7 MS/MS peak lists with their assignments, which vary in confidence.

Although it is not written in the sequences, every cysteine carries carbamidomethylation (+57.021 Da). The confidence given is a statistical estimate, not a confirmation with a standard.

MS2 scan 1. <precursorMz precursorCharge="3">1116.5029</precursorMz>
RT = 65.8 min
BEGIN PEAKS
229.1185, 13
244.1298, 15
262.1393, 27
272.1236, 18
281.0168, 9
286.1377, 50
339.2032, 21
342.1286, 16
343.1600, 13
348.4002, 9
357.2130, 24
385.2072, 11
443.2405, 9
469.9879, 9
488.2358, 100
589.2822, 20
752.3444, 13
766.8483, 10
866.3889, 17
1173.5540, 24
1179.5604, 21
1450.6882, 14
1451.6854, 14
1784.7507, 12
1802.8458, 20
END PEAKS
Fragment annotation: {"b2": 229.1185, "y2-18": 244.1298, "y2": 262.1393, "int(DGV)": 272.1236, "b3": 286.1377, "int(PED)": 342.1286, "int(DGVA)": 343.1600, "a4": 357.2130, "b4": 385.2072, "y4": 488.2358, "y5": 589.2822, "y6": 752.3444, "y7": 866.3889, "y10": 1179.5604, "y13": 1450.6882, "y13 M+1": 1451.6854, "y17": 1802.8458}
Top candidate: LDGVAEESSN[Deamidated]GWNNAGTGHSALAELNYTPEDK, probability 0.65 / LDGVAEESSNGWN[Deamidated]NAGTGHSALAELNYTPEDK, probability 0.15 / LDGVAEESSNGWNN[Deamidated]AGTGHSALAELNYTPEDK, probability 0.10
Precursor neutral mass: 3346.487 Da

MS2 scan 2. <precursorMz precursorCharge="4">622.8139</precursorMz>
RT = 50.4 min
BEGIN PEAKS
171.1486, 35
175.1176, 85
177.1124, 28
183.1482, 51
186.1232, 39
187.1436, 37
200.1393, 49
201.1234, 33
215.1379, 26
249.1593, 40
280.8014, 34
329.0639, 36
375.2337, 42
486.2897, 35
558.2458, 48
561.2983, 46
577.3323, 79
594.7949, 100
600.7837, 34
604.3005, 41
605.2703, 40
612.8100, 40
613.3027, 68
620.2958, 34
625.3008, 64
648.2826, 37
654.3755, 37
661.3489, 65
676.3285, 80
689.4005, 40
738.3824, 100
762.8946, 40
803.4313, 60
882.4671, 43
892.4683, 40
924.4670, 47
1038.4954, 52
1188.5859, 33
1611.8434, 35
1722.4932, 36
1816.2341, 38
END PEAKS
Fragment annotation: {"y1": 175.1176, "y3": 375.2337, "y5": 561.2983, "y11(2+)": 594.7949, "b5": 625.3008, "y12(2+)": 676.3285, "y6": 689.4005, "b6": 738.3824, "y7": 803.4313, "b7": 924.4670, "b8": 1038.4954, "y11": 1188.5859}
Top candidate: NQRPELWNVYN[Deamidated]GNVNKGESIR, probability 0.80 / NQRPELWNVYNGN[Deamidated]VNKGESIR, probability 0.10
Precursor neutral mass: 2487.226 Da

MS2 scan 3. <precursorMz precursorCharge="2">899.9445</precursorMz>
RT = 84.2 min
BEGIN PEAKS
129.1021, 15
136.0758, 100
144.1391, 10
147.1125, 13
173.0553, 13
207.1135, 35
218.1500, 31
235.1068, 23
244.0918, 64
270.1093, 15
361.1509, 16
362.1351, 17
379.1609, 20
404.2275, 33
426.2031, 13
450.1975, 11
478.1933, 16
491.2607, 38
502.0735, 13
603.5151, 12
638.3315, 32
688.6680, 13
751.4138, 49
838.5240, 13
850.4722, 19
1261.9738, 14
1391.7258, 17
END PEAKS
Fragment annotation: {"y1-18": 129.1021, "imm Y": 136.0758, "y1": 147.1125, "b2": 173.0553, "int(AY-28)": 207.1135, "y2": 218.1500, "int(AY)": 235.1068, "b3": 244.0918, "y3": 404.2275, "a5": 450.1975, "b5": 478.1933, "y4": 491.2607, "y5": 638.3315, "y6": 751.4138, "y7": 850.4722, "y12": 1391.7258}
Top candidate: GDAYAQDNLVLFSWAK isolated at M+1, probability 0.99
Calculated mass: 1796.8733 Da
Intensity explained: 77%
Cleavages seen: 11 of 15
Precursor neutral mass: 1797.874 Da (M+1 peak)

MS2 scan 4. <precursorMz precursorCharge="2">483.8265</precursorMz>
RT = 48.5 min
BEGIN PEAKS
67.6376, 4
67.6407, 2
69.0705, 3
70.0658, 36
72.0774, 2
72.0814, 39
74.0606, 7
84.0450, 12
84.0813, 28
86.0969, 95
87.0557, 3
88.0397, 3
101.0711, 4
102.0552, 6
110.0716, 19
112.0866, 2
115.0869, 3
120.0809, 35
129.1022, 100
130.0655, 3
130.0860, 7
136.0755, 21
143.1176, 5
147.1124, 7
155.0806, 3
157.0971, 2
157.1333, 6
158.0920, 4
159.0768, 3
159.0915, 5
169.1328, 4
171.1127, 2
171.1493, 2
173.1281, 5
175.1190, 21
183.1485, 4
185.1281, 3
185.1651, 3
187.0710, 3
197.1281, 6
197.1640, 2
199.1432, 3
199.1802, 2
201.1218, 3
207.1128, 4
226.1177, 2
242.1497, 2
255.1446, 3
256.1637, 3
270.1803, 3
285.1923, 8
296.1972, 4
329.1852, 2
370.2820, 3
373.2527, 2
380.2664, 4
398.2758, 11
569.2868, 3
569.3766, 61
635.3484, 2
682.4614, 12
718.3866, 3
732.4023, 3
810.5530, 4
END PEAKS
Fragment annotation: {"imm P": 70.0658, "imm V": 72.0814, "imm K-17": 84.0813, "imm L/I": 86.0969, "imm R-17": 112.0866, "a2": 129.1022, "b2": 157.0971, "y1-17": 158.0920, "int(PV-28)": 169.1328, "int(VV-28)": 171.1493, "y1": 175.1190, "int(PV)": 197.1281, "int(VV)": 199.1432, "b3": 285.1923, "int(PVV)": 296.1972, "a4": 370.2820, "y3": 373.2527, "b4-18": 380.2664, "b4": 398.2758, "y5": 569.3766, "y6": 682.4614, "y7": 810.5530}
Top candidate: GVKIPVVVR, probability 0.95
Calculated mass: 965.6386 Da
Intensity explained: 67%
Cleavages seen: 5 of 8
Precursor neutral mass: 965.638 Da

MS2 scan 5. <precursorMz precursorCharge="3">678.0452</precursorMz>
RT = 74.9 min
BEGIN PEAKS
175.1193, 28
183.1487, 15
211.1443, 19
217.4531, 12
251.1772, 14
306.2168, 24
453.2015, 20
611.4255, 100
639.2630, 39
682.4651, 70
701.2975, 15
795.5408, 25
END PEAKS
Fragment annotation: {"y1": 175.1193, "int(PI-28)": 183.1487, "int(PI)": 211.1443, "y5(2+)": 306.2168, "int(PPEE)": 453.2015, "y5": 611.4255, "int(PPEEGE)": 639.2630, "y6": 682.4651, "y7": 795.5408}
Top candidate: LLEQNPPEEGEIAPILLR isolated at M+1, probability 0.60
Precursor neutral mass: 2031.114 Da (M+1 peak)

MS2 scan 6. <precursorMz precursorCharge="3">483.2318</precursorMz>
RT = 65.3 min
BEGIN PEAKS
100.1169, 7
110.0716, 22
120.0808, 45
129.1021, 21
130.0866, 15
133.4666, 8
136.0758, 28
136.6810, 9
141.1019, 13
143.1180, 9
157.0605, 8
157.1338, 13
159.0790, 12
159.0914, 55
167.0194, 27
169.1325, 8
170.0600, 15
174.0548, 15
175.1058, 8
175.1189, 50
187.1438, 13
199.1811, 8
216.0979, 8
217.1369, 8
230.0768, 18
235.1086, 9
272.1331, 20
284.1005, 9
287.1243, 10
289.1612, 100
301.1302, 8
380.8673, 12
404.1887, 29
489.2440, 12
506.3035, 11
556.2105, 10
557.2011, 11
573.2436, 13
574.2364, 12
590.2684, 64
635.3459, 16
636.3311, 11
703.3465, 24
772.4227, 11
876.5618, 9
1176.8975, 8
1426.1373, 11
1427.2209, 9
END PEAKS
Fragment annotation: {"imm W": 159.0914, "y1": 175.1189, "int(NT)": 216.0979, "int(DN)": 230.0768, "y2-17": 272.1331, "b2-17": 284.1005, "y4-17(2+)": 287.1243, "y2": 289.1612, "b2": 301.1302, "y3": 404.1887, "b5-18": 556.2105, "b5-17": 557.2011, "y4-17": 573.2436, "y4": 590.2684, "y5": 703.3465}
Top candidate: WNTGDVAIWDNR isolated at M+1, probability 0.99
Calculated mass: 1445.6688 Da
Intensity explained: 49%
Cleavages seen: 6 of 11
Precursor neutral mass: 1446.674 Da (M+1 peak)

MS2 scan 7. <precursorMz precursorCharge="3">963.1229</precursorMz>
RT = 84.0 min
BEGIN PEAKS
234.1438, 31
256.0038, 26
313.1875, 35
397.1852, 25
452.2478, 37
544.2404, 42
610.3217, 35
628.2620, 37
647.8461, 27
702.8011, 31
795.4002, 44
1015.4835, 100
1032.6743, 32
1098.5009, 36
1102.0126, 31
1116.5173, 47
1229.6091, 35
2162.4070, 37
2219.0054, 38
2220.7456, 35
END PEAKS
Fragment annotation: {"y2": 234.1438, "b3": 313.1875, "y4": 452.2478, "y6": 610.3217, "y8": 795.4002, "y10": 1015.4835, "y11-18": 1098.5009, "y11": 1116.5173, "y12": 1229.6091}
Top candidate: QAIDSDNNQTGQMLAALTGYGQGTFASK, probability 0.90
Calculated mass: 2886.3454 Da
Intensity explained: 52%
Cleavages seen: 8 of 27
Precursor neutral mass: 2886.347 Da

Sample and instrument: Proteins were proteolysed with trypsin. Tandem mass spectra were obtained on Q Exactive by means of HCD fragmentation.